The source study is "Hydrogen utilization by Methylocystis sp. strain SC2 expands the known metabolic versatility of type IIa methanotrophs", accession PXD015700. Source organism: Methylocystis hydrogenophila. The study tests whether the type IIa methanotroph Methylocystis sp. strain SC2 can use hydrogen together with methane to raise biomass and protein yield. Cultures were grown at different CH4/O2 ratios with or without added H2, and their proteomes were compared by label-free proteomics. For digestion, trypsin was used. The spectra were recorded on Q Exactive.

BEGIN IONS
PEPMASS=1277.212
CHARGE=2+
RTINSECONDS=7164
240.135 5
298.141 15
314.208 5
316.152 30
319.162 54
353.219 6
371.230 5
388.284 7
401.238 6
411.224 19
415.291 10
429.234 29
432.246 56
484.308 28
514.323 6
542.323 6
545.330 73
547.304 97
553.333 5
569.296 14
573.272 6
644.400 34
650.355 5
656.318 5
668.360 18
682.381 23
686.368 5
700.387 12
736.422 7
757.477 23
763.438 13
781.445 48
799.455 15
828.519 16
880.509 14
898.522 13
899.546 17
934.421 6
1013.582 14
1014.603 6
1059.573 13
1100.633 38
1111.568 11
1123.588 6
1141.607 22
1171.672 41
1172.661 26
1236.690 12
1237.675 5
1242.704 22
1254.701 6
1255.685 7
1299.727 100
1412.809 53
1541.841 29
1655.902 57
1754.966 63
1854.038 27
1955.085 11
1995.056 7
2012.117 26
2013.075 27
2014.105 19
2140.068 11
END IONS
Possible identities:
  LDSLLGTVVNELGAASNAALVIIGDK (secure)
Mods: none
Calculated monoisotopic mass: 2552.4061 Da
Intensity explained: 74%
Bond coverage: 20 of 25
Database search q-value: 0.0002
Stretches of unproven order: L1-S3, S16-N17, G24-K26
Peak annotations:
| m/z | ion |
|---|---|
| 298.141 | b3-H2O |
| 314.208 | int. SLL |
| 316.152 | b3 |
| 319.162 | y3 |
| 371.230 | int. SLLG |
| 401.238 | a4 |
| 411.224 | b4-H2O |
| 429.234 | b4 |
| 432.246 | y4 |
| 514.323 | a5 |
| 542.323 | b5 |
| 545.330 | y5 |
| 644.400 | y6 |
| 682.381 | b7-H2O |
| 700.387 | b7 |
| 757.477 | y7 |
| 781.445 | b8-H2O |
| 799.455 | b8 |
| 828.519 | y8 |
| 880.509 | b9-H2O |
| 898.522 | b9 |
| 899.546 | y9 |
| 1100.633 | y11 |
| 1123.588 | b11-H2O |
| 1141.607 | b11 |
| 1171.672 | y12 |
| 1236.690 | b12-H2O |
| 1237.675 | b12-NH3 |
| 1242.704 | y13 |
| 1254.701 | b12 |
| 1299.727 | y14 |
| 1412.809 | y15 |
| 1541.841 | y16 |
| 1655.902 | y17 |
| 1754.966 | y18 |
| 1854.038 | y19 |
| 1955.085 | y20 |
| 1995.056 | y21-NH3 |
| 2012.117 | y21 |